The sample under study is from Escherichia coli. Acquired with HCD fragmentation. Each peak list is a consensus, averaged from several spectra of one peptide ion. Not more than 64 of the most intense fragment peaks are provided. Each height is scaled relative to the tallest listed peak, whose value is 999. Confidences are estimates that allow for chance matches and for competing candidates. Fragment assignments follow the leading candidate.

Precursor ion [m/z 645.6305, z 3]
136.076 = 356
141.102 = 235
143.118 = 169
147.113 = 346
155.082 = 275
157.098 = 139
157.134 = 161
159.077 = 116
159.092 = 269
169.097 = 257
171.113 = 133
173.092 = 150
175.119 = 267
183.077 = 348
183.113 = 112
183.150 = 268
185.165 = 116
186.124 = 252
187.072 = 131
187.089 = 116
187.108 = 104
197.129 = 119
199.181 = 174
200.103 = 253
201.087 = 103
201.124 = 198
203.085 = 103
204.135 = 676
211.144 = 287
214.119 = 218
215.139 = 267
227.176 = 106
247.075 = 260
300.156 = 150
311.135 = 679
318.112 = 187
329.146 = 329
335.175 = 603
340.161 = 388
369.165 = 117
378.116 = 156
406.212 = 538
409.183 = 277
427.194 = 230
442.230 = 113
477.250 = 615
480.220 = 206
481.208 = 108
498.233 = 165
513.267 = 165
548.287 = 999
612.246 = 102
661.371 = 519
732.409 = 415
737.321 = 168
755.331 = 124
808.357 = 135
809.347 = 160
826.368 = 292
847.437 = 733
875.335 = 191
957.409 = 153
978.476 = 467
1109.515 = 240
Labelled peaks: y1 +K 147.113 | y2 +G 204.135 | y3 +M 335.175 | y4 +A 406.212 | y5 +A 477.250 | y6 +A 548.287 | y7 +L 661.371 | y8 +A 732.409 | y9 +D 847.437 | y10 +M 978.476 | y11 +M 1109.515 | b2 +EA 201.087 | b3 +Q 329.146 | b8 755.331 | b9 +A 826.368 | b10 +M 957.409 | y2-18 186.124 | y2-17 187.108 | b2-18 183.077 | b3-18 311.135 | b8-18 737.321 | b9-18 808.357 | b9-17 809.347 | a2 173.092 | int PA-28 141.102 | int SA 159.077 | int PA 169.097 | int DA 187.072 | int AQ 200.103 | int AM 203.085 | int AAA 214.119 | int MD 247.075 | int DAL 300.156 | int MDA 318.112 | int PAGN 340.161 | int MMD 378.116 | int PAGNS 427.194 | int PAGNSA 498.233
Peptide call: EAQPAGNSAMMDALAAAMGK, 99%
PTMs: none
Molecular formula: C78H131N23O28S3
Bonds covered: 14 of 19
Protein: Protein YhgF (yhgF, P46837)
Taxon: Escherichia coli